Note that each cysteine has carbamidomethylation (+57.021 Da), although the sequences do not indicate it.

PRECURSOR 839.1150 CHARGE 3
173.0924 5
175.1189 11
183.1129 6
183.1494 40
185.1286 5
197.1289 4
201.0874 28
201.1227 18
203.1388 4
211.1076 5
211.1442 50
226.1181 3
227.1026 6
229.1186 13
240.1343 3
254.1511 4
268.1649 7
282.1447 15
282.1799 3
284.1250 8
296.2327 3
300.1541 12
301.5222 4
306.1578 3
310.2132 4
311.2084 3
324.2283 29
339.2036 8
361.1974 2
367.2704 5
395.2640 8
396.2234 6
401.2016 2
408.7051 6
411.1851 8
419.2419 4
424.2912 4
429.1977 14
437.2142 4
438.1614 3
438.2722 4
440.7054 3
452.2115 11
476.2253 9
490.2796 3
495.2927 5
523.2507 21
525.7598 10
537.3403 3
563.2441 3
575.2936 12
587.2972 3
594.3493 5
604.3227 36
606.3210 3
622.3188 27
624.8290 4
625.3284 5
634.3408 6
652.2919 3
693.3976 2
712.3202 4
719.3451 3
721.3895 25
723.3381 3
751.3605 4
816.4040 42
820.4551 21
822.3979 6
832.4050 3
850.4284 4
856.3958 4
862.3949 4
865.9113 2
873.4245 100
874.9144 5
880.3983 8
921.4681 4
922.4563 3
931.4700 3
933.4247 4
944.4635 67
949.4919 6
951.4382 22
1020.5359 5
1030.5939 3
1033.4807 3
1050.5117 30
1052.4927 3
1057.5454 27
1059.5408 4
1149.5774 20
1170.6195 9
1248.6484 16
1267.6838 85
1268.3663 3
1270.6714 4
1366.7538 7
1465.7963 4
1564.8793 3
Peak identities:
m/z 173.0924: internal-AE-CO
m/z 175.1189: y1
m/z 183.1494: internal-PL-CO
m/z 185.1286: internal-LA
m/z 197.1289: internal-VP
m/z 201.0874: internal-AE
m/z 201.1227: a2
m/z 211.1076: b2-H2O
m/z 211.1442: internal-PL
m/z 226.1181: internal-GPA
m/z 227.1026: internal-EP
m/z 229.1186: b2
m/z 240.1343: internal-PAA
m/z 282.1447: b3-H2O
m/z 284.1250: internal-PEG
m/z 300.1541: b3
m/z 306.1578: y2
m/z 310.2132: internal-VPL
m/z 324.2283: internal-PLL
m/z 339.2036: internal-PAAV
m/z 395.2640: internal-VVVP
m/z 401.2016: a4
m/z 408.7051: y7^2
m/z 411.1851: b4-H2O
m/z 419.2419: y3
m/z 429.1977: b4
m/z 437.2142: y8^2
m/z 438.2722: internal-PAAVV
m/z 452.2115: internal-PEGPA
m/z 490.2796: y4
m/z 523.2507: internal-PEGPAA
m/z 537.3403: internal-PAAVVV
m/z 587.2972: y5-NH3
m/z 604.3227: y5
m/z 625.3284: y12-H2O^2
m/z 634.3408: y12^2
m/z 712.3202: b7
m/z 719.3451: y6
m/z 816.4040: y7
m/z 856.3958: y8-NH3
m/z 862.3949: b9-H2O
m/z 873.4245: y8
m/z 880.3983: b9
m/z 933.4247: b10-H2O
m/z 944.4635: y9
m/z 951.4382: b10
m/z 1050.5117: b11
m/z 1057.5454: y10
m/z 1149.5774: b12
m/z 1170.6195: y11
m/z 1248.6484: b13
m/z 1267.6838: y12
m/z 1366.7538: y13
m/z 1465.7963: y14
m/z 1564.8793: y15
Putative peptide: EVAEPEGPAAVVVPLLAGPDNALMR
ID confidence: very strong, 99%
Share of listed intensity explained: 77%
Bond coverage: 20 of 24
Protein: CbiX/SirB N-terminal domain-containing protein (OGH68_04350, A0ABY6I426)
Protein's organism: Streptomyces peucetius
Order taken from the database: E1-V2, P5-G7, P8-A9

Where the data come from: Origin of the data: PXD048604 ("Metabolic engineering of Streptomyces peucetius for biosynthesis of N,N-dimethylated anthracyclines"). The material is from Streptomyces peucetius subsp. caesius. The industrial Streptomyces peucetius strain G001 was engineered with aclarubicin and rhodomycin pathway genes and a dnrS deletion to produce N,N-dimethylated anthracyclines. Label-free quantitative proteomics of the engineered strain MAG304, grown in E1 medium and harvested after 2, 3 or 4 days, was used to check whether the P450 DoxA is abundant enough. The protein sample was treated with trypsin for digestion. Spectra from Q Exactive HF, fragmentation method HCD.